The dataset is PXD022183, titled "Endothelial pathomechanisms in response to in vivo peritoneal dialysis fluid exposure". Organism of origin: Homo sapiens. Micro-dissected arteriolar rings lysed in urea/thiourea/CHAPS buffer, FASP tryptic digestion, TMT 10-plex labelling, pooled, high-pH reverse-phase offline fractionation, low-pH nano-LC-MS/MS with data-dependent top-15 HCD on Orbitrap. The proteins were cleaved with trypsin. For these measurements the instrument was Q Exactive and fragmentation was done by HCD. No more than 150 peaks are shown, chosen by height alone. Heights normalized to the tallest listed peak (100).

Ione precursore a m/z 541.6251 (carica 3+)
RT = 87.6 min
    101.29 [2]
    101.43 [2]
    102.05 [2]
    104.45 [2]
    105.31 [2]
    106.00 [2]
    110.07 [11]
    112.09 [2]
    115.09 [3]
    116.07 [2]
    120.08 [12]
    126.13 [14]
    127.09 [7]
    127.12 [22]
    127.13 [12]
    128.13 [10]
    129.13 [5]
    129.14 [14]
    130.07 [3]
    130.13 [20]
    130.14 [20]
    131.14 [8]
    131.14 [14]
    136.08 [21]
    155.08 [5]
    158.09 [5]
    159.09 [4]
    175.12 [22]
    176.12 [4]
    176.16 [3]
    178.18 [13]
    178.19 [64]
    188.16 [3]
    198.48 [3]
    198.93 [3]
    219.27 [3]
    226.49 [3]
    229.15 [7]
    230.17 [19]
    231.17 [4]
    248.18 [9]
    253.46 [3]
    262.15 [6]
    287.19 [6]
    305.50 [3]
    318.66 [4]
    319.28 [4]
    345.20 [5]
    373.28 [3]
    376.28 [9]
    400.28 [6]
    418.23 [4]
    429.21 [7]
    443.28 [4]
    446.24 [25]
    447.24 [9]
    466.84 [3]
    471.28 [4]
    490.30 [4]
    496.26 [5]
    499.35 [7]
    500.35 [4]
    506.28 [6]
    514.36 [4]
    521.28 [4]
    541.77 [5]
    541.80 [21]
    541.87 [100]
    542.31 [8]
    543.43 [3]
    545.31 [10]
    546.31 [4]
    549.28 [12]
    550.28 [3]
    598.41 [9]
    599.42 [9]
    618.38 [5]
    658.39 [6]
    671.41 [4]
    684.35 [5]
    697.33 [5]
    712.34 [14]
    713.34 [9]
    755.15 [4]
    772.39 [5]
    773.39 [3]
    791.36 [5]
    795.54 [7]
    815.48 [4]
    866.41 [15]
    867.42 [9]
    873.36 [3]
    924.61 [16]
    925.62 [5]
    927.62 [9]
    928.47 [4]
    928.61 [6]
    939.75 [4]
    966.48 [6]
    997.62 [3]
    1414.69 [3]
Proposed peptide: [+229.1629]-MGMYPGVLVPSSR [99%]
PTMs: a TMT 6/10/11-plex tag on the N-terminus; Mass error: +0.7 ppm; Intensity explained: 41%; Bond coverage: 9 of 12; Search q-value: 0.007; Source protein: Arylsulfatase A (ARSA, P15289); Organism: Homo sapiens; Precursor neutral mass: 1621.853 Da; Order taken from the database: M1-G2, P5-G6, P10-S11
Ions assigned: 175.12 is y1, 262.15 is y2, 446.24 is y4, 545.31 is y5, 658.39 is y6, 418.23 is b2, 549.28 is b3, 712.34 is b4, 866.41 is b6, 158.09 is y1-17, 429.21 is y4-17, 521.28 is a3, 684.35 is a4, 112.09 is Imm-R-17, 136.08 is Imm-Y, 230.17 is tag ion, 126.13 is reporter, 127.12 is reporter, 127.13 is reporter, 128.13 is reporter, 129.13 is reporter, 129.14 is reporter, 130.13 is reporter, 130.14 is reporter, 131.14 is reporter, 131.14 is reporter, 176.12 is y1 isotope, 231.17 is tag ion isotope, 447.24 is y4 isotope, 546.31 is y5 isotope, 550.28 is b3 isotope, 713.34 is b4 isotope, 867.42 is b6 isotope